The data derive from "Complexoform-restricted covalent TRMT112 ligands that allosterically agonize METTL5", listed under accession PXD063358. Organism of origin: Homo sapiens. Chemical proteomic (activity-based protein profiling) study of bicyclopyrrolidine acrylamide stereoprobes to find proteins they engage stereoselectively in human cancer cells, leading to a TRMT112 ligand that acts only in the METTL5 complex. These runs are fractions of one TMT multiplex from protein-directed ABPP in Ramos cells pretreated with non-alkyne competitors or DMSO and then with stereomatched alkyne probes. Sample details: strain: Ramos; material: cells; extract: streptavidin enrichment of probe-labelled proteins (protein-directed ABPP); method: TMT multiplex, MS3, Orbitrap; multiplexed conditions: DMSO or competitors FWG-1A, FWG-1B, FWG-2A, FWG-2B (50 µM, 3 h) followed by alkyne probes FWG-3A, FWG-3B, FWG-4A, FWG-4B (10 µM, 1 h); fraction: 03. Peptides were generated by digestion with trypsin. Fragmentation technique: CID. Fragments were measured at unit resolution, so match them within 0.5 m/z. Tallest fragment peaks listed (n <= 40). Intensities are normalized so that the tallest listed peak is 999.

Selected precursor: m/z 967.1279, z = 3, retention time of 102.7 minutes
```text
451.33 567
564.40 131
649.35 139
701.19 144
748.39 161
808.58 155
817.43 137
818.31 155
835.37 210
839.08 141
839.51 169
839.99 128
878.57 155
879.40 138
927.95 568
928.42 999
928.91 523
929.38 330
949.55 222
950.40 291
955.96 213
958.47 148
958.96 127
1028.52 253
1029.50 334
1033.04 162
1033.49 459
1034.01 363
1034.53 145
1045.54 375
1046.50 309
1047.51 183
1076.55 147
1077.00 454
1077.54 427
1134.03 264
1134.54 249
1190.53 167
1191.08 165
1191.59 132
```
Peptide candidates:
1) LDEYLNSPLPDEIDENSM[Oxidation]EDIK[TMTpro] 99%
Modifications: oxidation on M18 and a TMTpro tag on K22; Chemical formula: C118[13C]7H196N26[15N]2O48S; Error: -1.2 ppm; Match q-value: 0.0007; Source protein: Chloride intracellular channel protein 4 (CLIC4, Q9Y696); Taxon: Homo sapiens; Neutral mass: 2898.362 Da; Order not shown by the fragments: L1-Y4, P8-L9, P10-M18, E19-D20
Assignments:
```text
451.33 567 = y1
564.40 131 = y2
649.35 139 = ?
701.19 144 = ?
748.39 161 = b6
808.58 155 = y4
817.43 137 = b7-H2O
818.31 155 = b7-NH3
835.37 210 = b7
839.08 141 = ?
839.51 169 = ?
839.99 128 = ?
878.57 155 = ?
879.40 138 = ?
927.95 568 = ?
928.42 999 = y13(2+)
928.91 523 = ?
929.38 330 = ?
949.55 222 = ?
950.40 291 = ?
955.96 213 = ?
958.47 148 = ?
958.96 127 = ?
1028.52 253 = b9-NH3
1029.50 334 = ?
1033.04 162 = ?
1033.49 459 = y15(2+)
1034.01 363 = ?
1034.53 145 = ?
1045.54 375 = b9
1046.50 309 = ?
1047.51 183 = ?
1076.55 147 = ?
1077.00 454 = y16(2+)
1077.54 427 = ?
1134.03 264 = y17(2+)
1134.54 249 = ?
1190.53 167 = y18(2+)
1191.08 165 = ?
1191.59 132 = ?
```